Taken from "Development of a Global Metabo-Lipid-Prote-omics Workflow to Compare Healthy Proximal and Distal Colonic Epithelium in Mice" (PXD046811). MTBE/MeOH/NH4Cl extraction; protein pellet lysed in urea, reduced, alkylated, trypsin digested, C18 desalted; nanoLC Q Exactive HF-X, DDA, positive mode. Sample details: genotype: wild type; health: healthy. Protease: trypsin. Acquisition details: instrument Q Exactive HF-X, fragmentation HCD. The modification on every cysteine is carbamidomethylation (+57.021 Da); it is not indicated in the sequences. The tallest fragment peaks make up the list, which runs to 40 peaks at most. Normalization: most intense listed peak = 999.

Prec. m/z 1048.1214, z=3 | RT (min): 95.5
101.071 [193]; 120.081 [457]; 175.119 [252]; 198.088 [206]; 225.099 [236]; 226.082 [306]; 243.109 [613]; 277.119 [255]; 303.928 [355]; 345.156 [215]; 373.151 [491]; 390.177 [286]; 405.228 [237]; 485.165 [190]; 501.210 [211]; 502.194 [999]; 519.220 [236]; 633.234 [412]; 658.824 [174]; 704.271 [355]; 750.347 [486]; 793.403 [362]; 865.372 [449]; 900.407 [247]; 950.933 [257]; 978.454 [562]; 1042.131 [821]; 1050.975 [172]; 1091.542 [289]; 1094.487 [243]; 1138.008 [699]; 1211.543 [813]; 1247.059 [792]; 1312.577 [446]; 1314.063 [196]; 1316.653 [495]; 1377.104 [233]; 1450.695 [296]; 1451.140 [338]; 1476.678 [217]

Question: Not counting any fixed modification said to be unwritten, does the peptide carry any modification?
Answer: No modifications to list.

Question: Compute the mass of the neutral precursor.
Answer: Multiplying (m/z − 1.00728) by 3 gives a neutral mass of 3141.342 Da.

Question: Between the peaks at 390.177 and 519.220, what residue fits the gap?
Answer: For a gap of 129.043, the match is glutamate (E), with residue mass 129.043.

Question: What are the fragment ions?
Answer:
- a1, 101.071
- imm F, 120.081
- y1, 175.119
- b2-H2O, 225.099
- b2-NH3, 226.082
- b2, 243.109
- int FE, 277.119
- b3-NH3, 373.151
- b3, 390.177
- y3, 405.228
- b4-H2O, 501.210
- b4-NH3, 502.194
- b4, 519.220
- b5-NH3, 633.234
- y11++, 658.824
- b6-NH3, 704.271
- y6, 750.347
- y7, 865.372
- y15++, 900.407
- y16++, 950.933
- y8, 978.454
- parent-H2O+++, 1042.131
- y18++, 1050.975
- y9, 1091.542
- y19++, 1094.487
- y20++, 1138.008
- y21++, 1211.543
- y22++, 1247.059
- y23++, 1312.577
- y11, 1316.653
- y24++, 1377.104
- y12, 1476.678

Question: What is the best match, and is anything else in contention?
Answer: QNFEMAFSSAETHADCPQLLDTEDMVR
P(correct): 0.99

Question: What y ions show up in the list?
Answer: y1, y3, y6, y7, y8, y9, y11, y12, y15, y16, y18, y19, y20, y21, y22, y23 and y24.

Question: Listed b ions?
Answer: b2, b3 and b4.